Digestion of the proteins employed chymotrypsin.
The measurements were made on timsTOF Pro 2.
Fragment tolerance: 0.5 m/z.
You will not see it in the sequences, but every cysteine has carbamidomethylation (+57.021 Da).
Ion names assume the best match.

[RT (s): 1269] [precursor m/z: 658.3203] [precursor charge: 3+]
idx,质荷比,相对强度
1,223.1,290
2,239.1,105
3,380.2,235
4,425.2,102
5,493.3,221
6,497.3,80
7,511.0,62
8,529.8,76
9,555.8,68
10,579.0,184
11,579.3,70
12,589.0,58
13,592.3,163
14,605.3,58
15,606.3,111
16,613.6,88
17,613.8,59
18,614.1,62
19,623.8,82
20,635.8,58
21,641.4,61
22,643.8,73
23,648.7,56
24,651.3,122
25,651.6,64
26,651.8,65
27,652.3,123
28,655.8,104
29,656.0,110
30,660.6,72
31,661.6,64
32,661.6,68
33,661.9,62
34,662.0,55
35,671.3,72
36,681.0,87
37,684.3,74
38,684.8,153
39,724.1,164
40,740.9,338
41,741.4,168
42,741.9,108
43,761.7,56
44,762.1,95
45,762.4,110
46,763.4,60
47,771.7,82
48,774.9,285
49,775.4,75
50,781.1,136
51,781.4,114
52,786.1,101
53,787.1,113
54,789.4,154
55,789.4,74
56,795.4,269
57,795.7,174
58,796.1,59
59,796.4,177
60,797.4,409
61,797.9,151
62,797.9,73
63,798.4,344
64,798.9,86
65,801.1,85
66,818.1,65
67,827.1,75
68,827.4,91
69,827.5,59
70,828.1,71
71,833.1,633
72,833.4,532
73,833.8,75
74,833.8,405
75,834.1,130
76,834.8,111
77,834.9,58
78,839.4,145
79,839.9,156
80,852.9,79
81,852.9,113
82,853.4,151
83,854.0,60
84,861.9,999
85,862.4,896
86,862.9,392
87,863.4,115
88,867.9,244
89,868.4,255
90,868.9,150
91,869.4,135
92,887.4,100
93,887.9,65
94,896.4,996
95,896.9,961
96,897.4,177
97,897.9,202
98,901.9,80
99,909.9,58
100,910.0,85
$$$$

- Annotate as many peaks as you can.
  239.1	y2 +GY
425.2	y4 +EG
651.3	y6 +PE
555.8	y10^2+
684.3	y12^2+ +EK
740.9	y13^2+ +I
797.4	y14^2+ +I
861.9	y15^2+ +E
380.2	b3 +SYE
493.3	b4 +I
606.3	b5 +I
661.9	b11^2+
774.9	b13^2+ +PE
839.4	b14^2+ +E
867.9	b15^2+ +G
896.4	b16^2+ +G
223.1	a2

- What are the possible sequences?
  SYEIIEKTTRTPEEGGY (0.99)

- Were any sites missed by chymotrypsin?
  Uncut after Y2; total 1.

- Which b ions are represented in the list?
  b3, b4, b5, b11, b13, b14, b15 and b16.

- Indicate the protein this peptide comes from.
  Microtubule-associated protein 1B (MAP1B, P46821), residues 1939 to 1955.